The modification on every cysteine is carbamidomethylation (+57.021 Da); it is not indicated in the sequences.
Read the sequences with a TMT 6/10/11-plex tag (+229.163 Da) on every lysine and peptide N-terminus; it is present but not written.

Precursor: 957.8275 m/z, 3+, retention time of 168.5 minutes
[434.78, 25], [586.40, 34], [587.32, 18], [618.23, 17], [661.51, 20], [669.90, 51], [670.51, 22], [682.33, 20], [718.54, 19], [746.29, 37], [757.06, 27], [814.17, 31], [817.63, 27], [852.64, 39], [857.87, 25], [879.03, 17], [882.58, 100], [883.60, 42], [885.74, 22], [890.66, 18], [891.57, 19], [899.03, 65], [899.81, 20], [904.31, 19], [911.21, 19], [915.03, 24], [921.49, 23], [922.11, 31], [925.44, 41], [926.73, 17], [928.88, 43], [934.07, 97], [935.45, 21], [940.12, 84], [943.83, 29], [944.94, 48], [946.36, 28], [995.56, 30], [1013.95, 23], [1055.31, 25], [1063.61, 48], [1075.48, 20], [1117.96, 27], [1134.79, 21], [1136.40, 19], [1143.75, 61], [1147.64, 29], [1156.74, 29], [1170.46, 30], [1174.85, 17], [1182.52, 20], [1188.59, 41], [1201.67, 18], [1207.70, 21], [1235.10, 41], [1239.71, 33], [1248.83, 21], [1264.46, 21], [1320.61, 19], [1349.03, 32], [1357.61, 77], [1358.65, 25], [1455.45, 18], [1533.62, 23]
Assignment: NSEGEAEELMVDNWRPAQPLK
Probability: 99%
Not ruled out: none found
Mods: only the fixed ones
Elemental formula: C119[13C]8H201N31[15N]2O40S
Theoretical neutral mass: 2870.4638 Da
Cleavages seen: 10 of 20
Protein: Carbonic anhydrase 2 (Ca2, P27139)
Residues: 231-251
Measured neutral mass: 2870.461 Da
Specificity: one end was not made by the enzyme
Order taken from the database: S2-E3, G4-E5, A6-E7, M10-D12, N13-R15, P16-Q18, P19-L20
Explained peaks:
[434.78, 25] "?", [586.40, 34] "y_3", [587.32, 18] "y_3 M+1", [618.23, 17] "?", [661.51, 20] "?", [669.90, 51] "y_9(2+)", [670.51, 22] "?", [682.33, 20] "?", [718.54, 19] "?", [746.29, 37] "b_5", [757.06, 27] "?", [814.17, 31] "?", [817.63, 27] "?", [852.64, 39] "?", [857.87, 25] "?", [879.03, 17] "?", [882.58, 100] "y_6", [883.60, 42] "y_6 M+1", [885.74, 22] "?", [890.66, 18] "?", [891.57, 19] "?", [899.03, 65] "y_13(2+)", [899.81, 20] "?", [904.31, 19] "?", [911.21, 19] "?", [915.03, 24] "?", [921.49, 23] "?", [922.11, 31] "?", [925.44, 41] "?", [926.73, 17] "?", [928.88, 43] "?", [934.07, 97] "?", [935.45, 21] "?", [940.12, 84] "?", [943.83, 29] "?", [944.94, 48] "?", [946.36, 28] "b_7", [995.56, 30] "b_15(2+)", [1013.95, 23] "?", [1055.31, 25] "?", [1063.61, 48] "y_16(2+)", [1075.48, 20] "b_8", [1117.96, 27] "?", [1134.79, 21] "?", [1136.40, 19] "?", [1143.75, 61] "b_18(2+)", [1147.64, 29] "y_18-H2O(2+)", [1156.74, 29] "y_18(2+)", [1170.46, 30] "b_9-H2O", [1174.85, 17] "?", [1182.52, 20] "?", [1188.59, 41] "b_9", [1201.67, 18] "?", [1207.70, 21] "y_8-NH3", [1235.10, 41] "?", [1239.71, 33] "b_20-H2O(2+)", [1248.83, 21] "b_20(2+)", [1264.46, 21] "y_20(2+)", [1320.61, 19] "?", [1349.03, 32] "?", [1357.61, 77] "?", [1358.65, 25] "?", [1455.45, 18] "?", [1533.62, 23] "b_12"

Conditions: Sample organism: Rattus norvegicus. Sample details: strain: Han Wistar (RjHan:WI); time: 12 weeks on diet; diet: CDAA and CSAA animals mixed in one TMT plex. The protein sample was treated with trypsin for digestion. Instrument: Orbitrap Fusion Lumos; fragmentation: CID. Fragment masses are of low resolution, good to about 0.5 m/z.